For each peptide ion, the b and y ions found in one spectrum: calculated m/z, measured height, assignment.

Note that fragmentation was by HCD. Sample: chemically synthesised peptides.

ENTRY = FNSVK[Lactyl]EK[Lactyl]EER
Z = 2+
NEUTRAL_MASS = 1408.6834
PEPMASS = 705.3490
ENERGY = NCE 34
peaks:
175.119 <20> [y(1)]
262.119 <30> [b(2)]
304.162 <13> [y(2)]
349.151 <15> [b(3)]
433.204 <8> [y(3)]
448.219 <2> [b(4)]
481.743 <10> [y(6)^2]
531.277 <2> [y(7)^2]
633.320 <23> [y(4)]
762.363 <44> [y(5)]
962.479 <100> [y(6)]
1061.547 <30> [y(7)]
1148.579 <60> [y(8)]
1262.622 <8> [y(9)]
$$$$

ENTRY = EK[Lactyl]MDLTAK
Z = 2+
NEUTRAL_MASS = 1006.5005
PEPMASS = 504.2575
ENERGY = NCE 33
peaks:
147.113 <23> [y(1)]
218.150 <29> [y(2)]
319.198 <33> [y(3)]
330.166 <13> [b(2)]
339.678 <1> [y(6)^2]
432.282 <26> [y(4)]
439.736 <7> [y(7)^2]
461.206 <7> [b(3)]
547.309 <45> [y(5)]
576.233 <1> [b(4)]
678.349 <100> [y(6)]
689.317 <1> [b(5)]
878.465 <5> [y(7)]
$$$$

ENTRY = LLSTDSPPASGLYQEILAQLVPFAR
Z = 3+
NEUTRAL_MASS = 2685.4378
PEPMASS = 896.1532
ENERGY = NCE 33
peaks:
175.119 <16> [y(1)]
227.175 <17> [b(2)]
246.156 <4> [y(2)]
314.207 <7> [b(3)]
393.224 <2> [y(3)]
490.277 <100> [y(4)]
530.282 <4> [b(5)]
564.350 <2> [y(10)^2]
589.346 <42> [y(5)]
617.314 <8> [b(6)]
702.430 <28> [y(6)]
830.488 <32> [y(7)]
859.485 <2> [y(15)^2]
882.457 <5> [b(9)]
901.525 <44> [y(8)]
969.489 <4> [b(10)]
1014.609 <32> [y(9)]
1026.510 <8> [b(11)]
1127.693 <9> [y(10)]
1139.594 <13> [b(12)]
1256.736 <7> [y(11)]
1302.658 <5> [b(13)]
1384.795 <6> [y(12)]
1559.759 <6> [b(15)]
$$$$